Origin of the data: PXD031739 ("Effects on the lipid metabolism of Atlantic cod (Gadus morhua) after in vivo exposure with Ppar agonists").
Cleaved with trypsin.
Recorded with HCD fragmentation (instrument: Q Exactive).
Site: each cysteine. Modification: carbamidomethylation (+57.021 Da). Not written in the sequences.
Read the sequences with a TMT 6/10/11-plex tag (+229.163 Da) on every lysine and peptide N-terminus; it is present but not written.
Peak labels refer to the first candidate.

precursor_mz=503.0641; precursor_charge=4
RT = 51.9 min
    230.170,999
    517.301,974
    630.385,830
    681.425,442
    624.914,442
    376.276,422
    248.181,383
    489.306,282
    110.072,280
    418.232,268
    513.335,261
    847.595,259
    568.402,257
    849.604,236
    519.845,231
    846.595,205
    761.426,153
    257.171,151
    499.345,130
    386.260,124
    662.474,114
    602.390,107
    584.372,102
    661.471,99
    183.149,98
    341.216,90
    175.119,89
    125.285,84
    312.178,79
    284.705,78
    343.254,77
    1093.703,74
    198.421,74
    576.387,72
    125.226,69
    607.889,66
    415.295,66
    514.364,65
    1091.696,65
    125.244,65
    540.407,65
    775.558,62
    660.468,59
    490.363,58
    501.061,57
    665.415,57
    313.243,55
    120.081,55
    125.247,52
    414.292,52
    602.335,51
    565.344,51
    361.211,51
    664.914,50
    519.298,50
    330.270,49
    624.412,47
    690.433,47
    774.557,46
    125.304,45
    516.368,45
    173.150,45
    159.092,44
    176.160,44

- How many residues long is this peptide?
  Number of residues: 12.

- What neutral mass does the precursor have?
  2008.227 Da, calculated as (m/z − 1.00728) × 4.

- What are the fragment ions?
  {"H immonium": 110.072, "whole tag": 230.170, "y2²⁺": 257.171, "y4²⁺": 341.216, "b1": 361.211, "y1": 376.276, "b2": 418.232, "a3": 489.306, "y2": 513.335, "b3": 517.301, "y5²⁺": 519.845, "int PIK": 568.402, "y6²⁺": 576.387, "y3": 584.372, "a4": 602.390, "y7²⁺": 624.914, "b4": 630.385, "b8²⁺": 664.914, "b8²⁺ 13C": 665.415, "y4": 681.425, "y8²⁺": 690.433, "b5": 761.426}

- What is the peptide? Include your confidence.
  1. MGVLMPIKPAHK (almost certain, 99%)

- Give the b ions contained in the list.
  b1, b2, b3, b4, b5 and b8.

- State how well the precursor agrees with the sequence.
  With a calculated m/z of 503.0647, the error comes to -1.3 ppm.

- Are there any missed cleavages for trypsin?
  None present.